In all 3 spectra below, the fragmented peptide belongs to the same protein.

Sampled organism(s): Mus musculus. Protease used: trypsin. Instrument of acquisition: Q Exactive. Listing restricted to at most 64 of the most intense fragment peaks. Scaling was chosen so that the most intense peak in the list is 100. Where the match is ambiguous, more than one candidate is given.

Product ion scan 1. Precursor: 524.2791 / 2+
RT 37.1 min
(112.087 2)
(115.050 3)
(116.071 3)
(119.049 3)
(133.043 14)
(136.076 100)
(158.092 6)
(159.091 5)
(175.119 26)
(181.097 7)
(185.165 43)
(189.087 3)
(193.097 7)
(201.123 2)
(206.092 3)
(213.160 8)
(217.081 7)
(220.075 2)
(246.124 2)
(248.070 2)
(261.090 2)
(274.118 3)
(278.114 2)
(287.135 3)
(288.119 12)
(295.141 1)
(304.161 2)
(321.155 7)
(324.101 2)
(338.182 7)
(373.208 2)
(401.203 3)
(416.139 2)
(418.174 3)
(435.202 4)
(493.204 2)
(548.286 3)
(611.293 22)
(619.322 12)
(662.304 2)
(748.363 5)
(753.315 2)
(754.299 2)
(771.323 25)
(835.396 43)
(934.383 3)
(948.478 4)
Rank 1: VISEAIMER
Conf.: confident, 99%
Marked peaks:
112.087 Imm-R-NH3
158.092 y1-NH3+
175.119 y1+
185.165 a2+
213.160 b2+
287.135 y2-NH3+
288.119 internal-SEA
304.161 y2+
401.203 internal-ISEA
418.174 y3-NH3+
435.202 y3+
548.286 y4+
619.322 y5+
748.363 y6+
835.396 y7+
948.478 y8+

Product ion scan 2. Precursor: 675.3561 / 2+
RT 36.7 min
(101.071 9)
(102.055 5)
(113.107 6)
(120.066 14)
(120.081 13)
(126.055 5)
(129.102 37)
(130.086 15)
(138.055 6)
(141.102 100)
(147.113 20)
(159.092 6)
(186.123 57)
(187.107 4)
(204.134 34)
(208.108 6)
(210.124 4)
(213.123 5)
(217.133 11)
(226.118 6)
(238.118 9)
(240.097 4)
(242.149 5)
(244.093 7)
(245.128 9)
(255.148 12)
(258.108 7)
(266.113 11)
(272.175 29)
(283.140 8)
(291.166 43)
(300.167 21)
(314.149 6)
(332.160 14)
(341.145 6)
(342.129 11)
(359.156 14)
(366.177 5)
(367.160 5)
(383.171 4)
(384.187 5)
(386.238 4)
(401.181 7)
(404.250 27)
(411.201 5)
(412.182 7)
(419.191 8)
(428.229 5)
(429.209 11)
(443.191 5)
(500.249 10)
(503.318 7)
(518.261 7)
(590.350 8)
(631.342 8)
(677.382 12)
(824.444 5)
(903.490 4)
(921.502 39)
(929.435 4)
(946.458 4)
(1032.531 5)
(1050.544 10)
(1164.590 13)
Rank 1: [Carbamidomethyl]-KNEPFSSVLSGK
Conf.: fairly confident, 85%
Marked peaks:
102.055 Imm-E
120.081 Imm-F
129.102 y1-H2O+
130.086 y1-NH3+
147.113 y1+
186.123 b1+
187.107 y2-NH3+
204.134 y2+
217.133 internal-PF-CO
244.093 internal-NE
245.128 internal-PF
272.175 a2+
283.140 b2-NH3+
291.166 y3+
300.167 b2+
314.149 internal-PFS-H2O
332.160 internal-PFS
341.145 internal-NEP
386.238 y4-H2O+
404.250 y4+
411.201 b3-H2O+
412.182 b3-NH3+
419.191 internal-PFSS
429.209 b3+
503.318 y5+
518.261 internal-PFSSV
590.350 y6+
631.342 internal-PFSSVL
677.382 y7+
824.444 y8+
903.490 y9-H2O+
921.502 y9+
929.435 b8-NH3+
946.458 b8+
1032.531 y10-H2O+
1050.544 y10+
1164.590 y11+

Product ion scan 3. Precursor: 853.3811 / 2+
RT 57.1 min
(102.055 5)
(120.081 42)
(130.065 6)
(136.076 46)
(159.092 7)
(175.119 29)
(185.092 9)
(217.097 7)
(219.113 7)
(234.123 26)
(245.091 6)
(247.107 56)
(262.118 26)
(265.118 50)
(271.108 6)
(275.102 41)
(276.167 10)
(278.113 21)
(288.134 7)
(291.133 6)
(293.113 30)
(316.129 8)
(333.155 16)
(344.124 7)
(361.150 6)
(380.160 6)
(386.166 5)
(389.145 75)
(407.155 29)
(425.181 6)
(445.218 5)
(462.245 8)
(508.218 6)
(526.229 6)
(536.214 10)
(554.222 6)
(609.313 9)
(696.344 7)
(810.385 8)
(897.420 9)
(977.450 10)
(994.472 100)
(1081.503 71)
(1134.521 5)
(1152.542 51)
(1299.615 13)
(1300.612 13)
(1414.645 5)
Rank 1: EYNFASPSNSFWTR
Conf.: confident, 99%
Marked peaks:
102.055 a1+
120.081 Imm-F
136.076 Imm-Y
159.092 Imm-W
175.119 y1+
185.092 internal-SP
219.113 internal-FA
234.123 internal-NF-CO
262.118 internal-NF
265.118 a2+
275.102 b2-H2O+
276.167 y2+
278.113 internal-YN
288.134 internal-WT
293.113 b2+
333.155 internal-NFA
386.166 internal-SPSN
389.145 b3-H2O+
407.155 b3+
425.181 internal-YNF
445.218 y3-NH3+
462.245 y3+
526.229 a4+
536.214 b4-H2O+
554.222 b4+
609.313 y4+
696.344 y5+
810.385 y6+
897.420 y7+
977.450 y8-NH3+
994.472 y8+
1081.503 y9+
1134.521 y10-H2O+
1152.542 y10+
1299.615 y11+
1300.612 y11+ 13C

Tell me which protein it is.
Complement factor H-related 1 (Cfhr1, Q61406).

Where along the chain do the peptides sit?
KNEPFSSVLSGK (43-54), EYNFASPSNSFWTR (61-74), VISEAIMER (274-282).

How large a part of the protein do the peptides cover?
The peptides cover 35 of the 343 residues, i.e. 10%.